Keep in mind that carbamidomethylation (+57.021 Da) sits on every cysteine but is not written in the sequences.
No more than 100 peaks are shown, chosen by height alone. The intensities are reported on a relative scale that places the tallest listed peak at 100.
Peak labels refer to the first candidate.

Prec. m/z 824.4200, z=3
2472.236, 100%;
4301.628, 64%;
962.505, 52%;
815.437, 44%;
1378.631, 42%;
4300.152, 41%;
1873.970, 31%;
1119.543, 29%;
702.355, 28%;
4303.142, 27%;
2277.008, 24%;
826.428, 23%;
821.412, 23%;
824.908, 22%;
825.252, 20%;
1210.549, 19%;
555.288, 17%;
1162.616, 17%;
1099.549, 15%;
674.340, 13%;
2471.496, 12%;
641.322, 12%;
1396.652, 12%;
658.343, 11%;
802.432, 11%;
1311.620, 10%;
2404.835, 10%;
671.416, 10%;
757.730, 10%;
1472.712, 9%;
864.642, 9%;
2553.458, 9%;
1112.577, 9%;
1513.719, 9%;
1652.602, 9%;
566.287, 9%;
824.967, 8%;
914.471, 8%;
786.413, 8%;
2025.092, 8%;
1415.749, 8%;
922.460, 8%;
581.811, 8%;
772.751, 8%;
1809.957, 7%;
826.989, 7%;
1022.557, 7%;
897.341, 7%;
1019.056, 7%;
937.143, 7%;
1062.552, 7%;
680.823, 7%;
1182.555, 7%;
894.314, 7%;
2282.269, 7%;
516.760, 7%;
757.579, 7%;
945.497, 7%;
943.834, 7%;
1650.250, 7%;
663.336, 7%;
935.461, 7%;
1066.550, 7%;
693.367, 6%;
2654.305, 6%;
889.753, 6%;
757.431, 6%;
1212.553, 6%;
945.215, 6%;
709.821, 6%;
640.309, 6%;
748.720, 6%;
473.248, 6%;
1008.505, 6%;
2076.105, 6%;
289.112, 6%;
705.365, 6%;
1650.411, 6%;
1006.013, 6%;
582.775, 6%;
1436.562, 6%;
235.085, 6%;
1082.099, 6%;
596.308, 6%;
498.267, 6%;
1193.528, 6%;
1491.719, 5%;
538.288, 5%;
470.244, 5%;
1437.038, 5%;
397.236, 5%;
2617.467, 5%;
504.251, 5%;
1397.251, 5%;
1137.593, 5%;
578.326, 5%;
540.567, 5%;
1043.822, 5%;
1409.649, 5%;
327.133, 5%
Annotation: 962.505 y(8); 815.437 y(7); 1378.631 b(12)-H2O; 702.355 y(6); 821.412 b(7); 1210.549 b(10); 555.288 y(5); 1162.616 y(10); 1396.652 b(12); 922.460 b(8); 581.811 y(10)++; 1182.555 a(10); 516.760 b(9)-H2O++; 473.248 y(8)-NH3++; 1008.505 y(17)++; 498.267 y(4); 1193.528 b(10)-NH3; 1491.719 b(13)-H2O
Peptide call: LNDLHDLTQCVSLFLFGDVHK, probability 99%
PTMs: only the fixed ones; Calculated monoisotopic mass: 2470.2315 Da; Precursor mass error: +2.7 ppm; Intensity explained: 26%; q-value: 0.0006; From protein: Protein MCM10 homolog (Mcm10, Q0VBD2); Location: 336-356; Species: Mus musculus; Observed mass: 2470.238 Da

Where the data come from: Organism(s): Mus musculus. Conditions of this sample: treatment: proximity-dependent biotinylation of Lima1 interactors; extract: anti-biotin antibody enrichment of biotinylated peptides. enzyme=trypsin. Instrument | timsTOF Pro. Fragment peaks have been charge-reduced to 1+ wherever their charge could be determined.